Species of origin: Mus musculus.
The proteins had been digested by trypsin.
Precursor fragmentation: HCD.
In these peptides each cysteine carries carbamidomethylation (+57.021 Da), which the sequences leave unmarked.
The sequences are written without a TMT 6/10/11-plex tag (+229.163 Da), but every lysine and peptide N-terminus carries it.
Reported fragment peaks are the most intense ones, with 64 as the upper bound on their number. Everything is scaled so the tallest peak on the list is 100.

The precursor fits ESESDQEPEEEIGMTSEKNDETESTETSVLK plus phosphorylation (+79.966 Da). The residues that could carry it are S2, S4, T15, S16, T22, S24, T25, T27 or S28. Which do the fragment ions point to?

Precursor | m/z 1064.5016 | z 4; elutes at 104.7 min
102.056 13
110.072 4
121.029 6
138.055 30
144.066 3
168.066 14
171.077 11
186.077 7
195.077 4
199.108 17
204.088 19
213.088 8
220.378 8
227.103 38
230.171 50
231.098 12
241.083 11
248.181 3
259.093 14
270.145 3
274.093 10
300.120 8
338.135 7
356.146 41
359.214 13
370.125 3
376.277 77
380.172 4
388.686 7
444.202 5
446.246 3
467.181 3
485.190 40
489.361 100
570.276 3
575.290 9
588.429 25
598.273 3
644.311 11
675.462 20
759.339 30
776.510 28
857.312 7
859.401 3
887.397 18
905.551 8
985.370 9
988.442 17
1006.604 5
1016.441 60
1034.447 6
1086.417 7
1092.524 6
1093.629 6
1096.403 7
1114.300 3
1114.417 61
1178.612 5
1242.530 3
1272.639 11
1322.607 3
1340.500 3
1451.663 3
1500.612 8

The residue carrying it is S4: ESES(+79.97)DQEPEEEIGMTSEKNDETESTETSVLK. A fit to b2 at 446.246 and b3 at 575.290 is obtained with S4 and not with S2. When tested against b6 at 985.370, b7 at 1114.417 and y19(2+) at 1272.639, the placement at S4 holds and the placement at T15 does not. Compatible with b6 at 985.370, b7 at 1114.417 and y19(2+) at 1272.639: S4. Not compatible: S16.

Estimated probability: 99%
Annotation:
102.06 → imm E
199.11 → EP-CO internal
213.09 → ET-H2O internal
227.10 → EP internal
230.17 → intact tag
231.10 → ET internal
241.08 → EE-H2O internal
259.09 → EE internal
338.14 → EPE-H2O internal
356.15 → EPE internal
359.21 → b1
376.28 → y1
446.25 → b2
485.19 → EPEE internal
489.36 → y2
575.29 → b3
588.43 → y3
598.27 → PEEEI internal
644.31 → b4-H3PO4
675.46 → y4
759.34 → b5-H3PO4
776.51 → y5
857.31 → b5
887.40 → b6-H3PO4
905.55 → y6
985.37 → b6
1006.60 → y7
1016.44 → b7-H3PO4
1086.42 → a7
1093.63 → y8
1096.40 → b7-H2O
1114.42 → b7
1178.61 → y17(2+)
1242.53 → b9-H3PO4
1272.64 → y19(2+)
1500.61 → b11-H3PO4